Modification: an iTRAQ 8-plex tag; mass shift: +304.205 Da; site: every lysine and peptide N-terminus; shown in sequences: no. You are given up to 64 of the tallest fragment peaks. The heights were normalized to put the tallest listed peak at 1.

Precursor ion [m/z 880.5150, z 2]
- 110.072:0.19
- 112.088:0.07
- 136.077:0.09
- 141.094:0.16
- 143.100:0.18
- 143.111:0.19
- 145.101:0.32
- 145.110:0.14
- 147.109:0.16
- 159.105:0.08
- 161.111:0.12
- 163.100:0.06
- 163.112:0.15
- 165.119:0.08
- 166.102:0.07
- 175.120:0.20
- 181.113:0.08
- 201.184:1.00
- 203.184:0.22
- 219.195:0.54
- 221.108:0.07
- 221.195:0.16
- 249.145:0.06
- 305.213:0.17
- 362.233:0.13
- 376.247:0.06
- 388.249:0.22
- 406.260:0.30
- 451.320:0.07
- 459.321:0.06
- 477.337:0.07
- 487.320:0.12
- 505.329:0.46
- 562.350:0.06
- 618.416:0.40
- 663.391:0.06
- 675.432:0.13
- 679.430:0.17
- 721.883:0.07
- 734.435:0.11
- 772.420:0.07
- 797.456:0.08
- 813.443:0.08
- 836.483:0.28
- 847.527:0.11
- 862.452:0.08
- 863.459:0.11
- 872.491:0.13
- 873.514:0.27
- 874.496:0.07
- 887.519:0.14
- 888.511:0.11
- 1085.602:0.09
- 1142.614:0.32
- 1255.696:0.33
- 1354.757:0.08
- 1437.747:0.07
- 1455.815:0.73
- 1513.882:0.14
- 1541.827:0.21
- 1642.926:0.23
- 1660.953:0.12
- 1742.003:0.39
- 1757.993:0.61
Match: TVIGPDGHKEV, 0.90
Mods: only the fixed ones
Chemical formula: C64[13C]14H130N20[15N]2O23
Calculated monoisotopic mass: 1759.0090 Da
Mass error: +3.7 ppm
Organism: Homo sapiens
Precursor neutral mass: 1759.015 Da
Residues the ladder does not order: P5-D6, G7-H8
Labelled peaks: 110.07 = imm H | 305.21 = tag ion | 406.26 = b1 | 477.34 = a2 | 487.32 = b2-H2O | 505.33 = b2 | 618.42 = b3 | 675.43 = b4 | 679.43 = y3 | 813.44 = b10-NH3^2 | 873.51 = y5 | 887.52 = b6 | 1085.60 = y7 | 1142.61 = y8 | 1255.70 = y9 | 1354.76 = y10 | 1513.88 = b9 | 1642.93 = b10

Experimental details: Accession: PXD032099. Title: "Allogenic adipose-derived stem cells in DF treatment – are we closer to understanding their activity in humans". Species of origin: Homo sapiens. Conditions of this sample: material: wound scraping; clinical group: neuropathic diabetic foot ulcer. The digestion used trypsin. Recorded on Q Exactive. Charge deconvolution was applied to those fragments whose charge was readable.